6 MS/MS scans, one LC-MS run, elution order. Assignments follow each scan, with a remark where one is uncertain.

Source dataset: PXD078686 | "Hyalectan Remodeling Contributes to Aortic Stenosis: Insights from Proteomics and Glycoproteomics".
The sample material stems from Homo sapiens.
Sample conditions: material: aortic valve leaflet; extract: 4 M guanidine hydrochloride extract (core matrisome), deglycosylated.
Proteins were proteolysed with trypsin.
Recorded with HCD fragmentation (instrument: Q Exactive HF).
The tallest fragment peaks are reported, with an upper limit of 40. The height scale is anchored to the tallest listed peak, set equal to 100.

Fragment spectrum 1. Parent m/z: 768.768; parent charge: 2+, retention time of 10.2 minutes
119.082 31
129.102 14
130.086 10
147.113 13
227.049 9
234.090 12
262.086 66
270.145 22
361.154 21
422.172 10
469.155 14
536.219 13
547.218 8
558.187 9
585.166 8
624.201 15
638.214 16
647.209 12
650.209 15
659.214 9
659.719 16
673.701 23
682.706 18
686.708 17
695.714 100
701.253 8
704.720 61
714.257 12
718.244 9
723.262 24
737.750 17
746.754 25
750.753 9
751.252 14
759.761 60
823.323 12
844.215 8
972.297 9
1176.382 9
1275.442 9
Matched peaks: 129.102 [y1-H2O+] | 130.086 [y1-NH3+] | 147.113 [y1+] | 234.090 [a2+] | 262.086 [b2+] | 361.154 [b3+] | 422.172 [y3+] | 536.219 [y4+] | 547.218 [b5+] | 718.244 [y12++] | 759.761 [precursor-H2O++] | 823.323 [y7+] | 972.297 [y8-H2O+] | 1176.382 [y10+] | 1275.442 [y11+]
Call: TC(cam)VADESAENC(cam)DK plus a calcium ion in place of two protons (+37.947 Da), site not determined
Posterior probability: 90%
Other possibilities: none found

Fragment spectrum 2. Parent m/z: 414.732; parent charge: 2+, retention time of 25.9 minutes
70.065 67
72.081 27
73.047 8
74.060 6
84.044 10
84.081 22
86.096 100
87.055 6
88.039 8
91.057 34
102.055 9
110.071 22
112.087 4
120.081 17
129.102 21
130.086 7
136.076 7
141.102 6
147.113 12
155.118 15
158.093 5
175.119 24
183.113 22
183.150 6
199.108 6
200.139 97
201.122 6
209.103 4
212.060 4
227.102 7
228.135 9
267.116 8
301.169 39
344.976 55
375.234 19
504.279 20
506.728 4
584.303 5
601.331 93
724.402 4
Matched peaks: 70.065 [imm P] | 84.044 [imm E-H2O] | 86.096 [imm L/I] | 87.055 [a1+] | 102.055 [imm E] | 112.087 [imm R-NH3] | 158.093 [y1-NH3+] | 175.119 [y1+] | 183.113 [internal SL-H2O] | 199.108 [internal PE-CO] | 200.139 [a2+] | 201.122 [internal SL] | 227.102 [internal PE] | 228.135 [b2+] | 301.169 [y5++] | 375.234 [y3+] | 504.279 [y4+] | 584.303 [y5-NH3+] | 601.331 [y5+]
Call: NLPESLR
Posterior probability: 95%
Other possibilities: none found

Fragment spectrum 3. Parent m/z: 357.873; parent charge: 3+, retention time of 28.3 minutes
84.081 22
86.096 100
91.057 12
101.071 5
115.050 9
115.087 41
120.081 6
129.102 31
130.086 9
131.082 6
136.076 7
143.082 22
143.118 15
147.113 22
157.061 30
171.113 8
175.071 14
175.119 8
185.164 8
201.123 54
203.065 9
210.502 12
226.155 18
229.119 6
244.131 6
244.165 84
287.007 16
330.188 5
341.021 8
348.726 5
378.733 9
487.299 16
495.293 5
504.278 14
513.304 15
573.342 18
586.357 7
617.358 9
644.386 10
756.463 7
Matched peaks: 84.081 [imm K-NH3] | 86.096 [imm L/I] | 129.102 [y1-H2O+] | 130.086 [y1-NH3+] | 147.113 [y1+] | 175.071 [a2+] | 203.065 [b2+] | 226.155 [y2-H2O+] | 244.165 [y2+] | 378.733 [y7++] | 586.357 [y5+] | 756.463 [y7+]
Call: SDLGLDKVPK
Posterior probability: 99%
Other possibilities: none found

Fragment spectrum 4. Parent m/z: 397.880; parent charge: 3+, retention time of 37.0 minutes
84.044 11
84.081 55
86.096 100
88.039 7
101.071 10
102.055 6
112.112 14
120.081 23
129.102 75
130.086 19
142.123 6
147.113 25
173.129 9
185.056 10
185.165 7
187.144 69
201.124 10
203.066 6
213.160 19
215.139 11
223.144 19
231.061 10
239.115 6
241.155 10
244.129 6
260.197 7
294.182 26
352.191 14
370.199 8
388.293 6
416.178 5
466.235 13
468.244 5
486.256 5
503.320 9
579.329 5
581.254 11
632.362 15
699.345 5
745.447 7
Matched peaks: 84.044 [imm E-H2O] | 84.081 [imm K-NH3] | 86.096 [imm L/I] | 88.039 [imm D] | 102.055 [imm E] | 112.112 [a1+] | 120.081 [imm F] | 129.102 [y1-H2O+] | 130.086 [y1-NH3+] | 147.113 [y1+] | 213.160 [a2+] | 223.144 [b2-H2O+] | 241.155 [b2+] | 244.129 [internal KD] | 294.182 [y2+] | 352.191 [b3-H2O+] | 370.199 [b3+] | 416.178 [internal KDGD] | 466.235 [y4+] | 486.256 [internal EIKD] | 581.254 [y5+]
Call: (+26)-ITEIKDGDFK
Posterior probability: 85%
Other possibilities: none found

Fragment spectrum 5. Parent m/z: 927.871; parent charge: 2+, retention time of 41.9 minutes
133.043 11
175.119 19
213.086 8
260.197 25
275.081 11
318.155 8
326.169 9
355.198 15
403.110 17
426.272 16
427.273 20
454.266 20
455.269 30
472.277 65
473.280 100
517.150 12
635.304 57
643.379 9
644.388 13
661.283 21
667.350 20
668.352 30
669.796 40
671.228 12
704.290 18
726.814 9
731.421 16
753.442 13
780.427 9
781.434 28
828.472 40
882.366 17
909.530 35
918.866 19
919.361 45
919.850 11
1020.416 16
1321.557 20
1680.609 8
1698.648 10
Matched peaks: 133.043 [imm C(cam)] | 175.119 [y1+] | 403.110 [b3+] | 517.150 [b4+] | 635.304 [y5+] | 661.283 [y12-NH3++] | 669.796 [y12++] | 671.228 [b6+] | 726.814 [y13++] | 918.866 [precursor-H2O++] | 1020.416 [y9-NH3+] | 1321.557 [y12-NH3+] | 1680.609 [b15+]
Call: C(pyrocam)VC(cam)NPGFTGEDC(cam)GSRR
Posterior probability: 40%
Other possibilities: none found

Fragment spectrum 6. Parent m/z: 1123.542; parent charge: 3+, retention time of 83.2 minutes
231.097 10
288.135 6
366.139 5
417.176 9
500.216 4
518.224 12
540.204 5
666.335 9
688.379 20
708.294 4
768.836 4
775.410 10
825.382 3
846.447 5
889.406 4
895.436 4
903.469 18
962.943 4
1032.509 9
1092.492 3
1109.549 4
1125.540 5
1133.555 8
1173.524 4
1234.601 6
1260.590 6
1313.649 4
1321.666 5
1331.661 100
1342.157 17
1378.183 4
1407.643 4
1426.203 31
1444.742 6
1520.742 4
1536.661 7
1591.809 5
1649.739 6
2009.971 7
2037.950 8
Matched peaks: 231.097 [b2+] | 288.135 [internal WT] | 417.176 [b3+] | 500.216 [b4-H2O+] | 518.224 [b4+] | 666.335 [y13++] | 688.379 [y6+] | 775.410 [y7+] | 846.447 [y8+] | 903.469 [y9+] | 1032.509 [y10+] | 1133.555 [y11+] | 1173.524 [b11+] | 1234.601 [y12+] | 1313.649 [y13-H2O+] | 1331.661 [y13+] | 1342.157 [y25++] | 1426.203 [y27++] | 1444.742 [y14+] | 1536.661 [b14+] | 1591.809 [y15+] | 1649.739 [b15+] | 2009.971 [a18+] | 2037.950 [b18+]
Call: TEWTPAPGPVDAYEIQFIPTTEGASPPFTAR with a sodium ion in place of a proton (+21.982 Da) (unlocalised)
Posterior probability: 90%
Other possibilities: none found